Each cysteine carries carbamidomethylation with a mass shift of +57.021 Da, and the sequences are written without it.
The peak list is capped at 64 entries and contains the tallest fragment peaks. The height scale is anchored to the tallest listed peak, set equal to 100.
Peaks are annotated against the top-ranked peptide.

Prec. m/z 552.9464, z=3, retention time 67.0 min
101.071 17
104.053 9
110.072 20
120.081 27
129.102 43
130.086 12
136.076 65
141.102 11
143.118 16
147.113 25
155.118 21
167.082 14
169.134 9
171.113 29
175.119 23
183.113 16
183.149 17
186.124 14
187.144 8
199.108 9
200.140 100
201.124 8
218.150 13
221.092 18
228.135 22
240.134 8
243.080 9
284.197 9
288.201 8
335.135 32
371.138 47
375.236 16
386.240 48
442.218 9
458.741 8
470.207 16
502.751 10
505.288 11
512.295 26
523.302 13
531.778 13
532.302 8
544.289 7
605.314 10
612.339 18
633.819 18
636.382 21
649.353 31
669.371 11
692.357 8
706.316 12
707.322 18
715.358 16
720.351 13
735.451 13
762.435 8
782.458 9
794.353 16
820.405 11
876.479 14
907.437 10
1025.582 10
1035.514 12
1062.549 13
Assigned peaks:
110.072 → immonium H
120.081 → immonium F
136.076 → immonium Y
175.119 → y1
200.140 → a2
228.135 → b2
288.201 → y2
375.236 → y3
512.295 → y4
531.778 → y9(2+)
605.314 → y10(2+)
633.819 → y11(2+)
649.353 → y5
715.358 → y12(2+)
762.435 → y6
876.479 → y7
1062.549 → y9
Peptide: NIYGFGENIHHSLR
Conf.: 99%
Not ruled out: -
Mods: none
Formula: C74H109N23O21
Precursor error: +0.3 ppm
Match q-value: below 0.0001
Observed mass: 1655.817 Da
Residues whose order the peaks leave open: N1-I2, G6-E7

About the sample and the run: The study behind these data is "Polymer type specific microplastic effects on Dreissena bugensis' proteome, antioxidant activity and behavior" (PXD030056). Biological source: Dreissena rostriformis bugensis. Sample conditions: material: digestive gland. Proteolysis: trypsin. Mass spectrometer used: Q Exactive HF-X.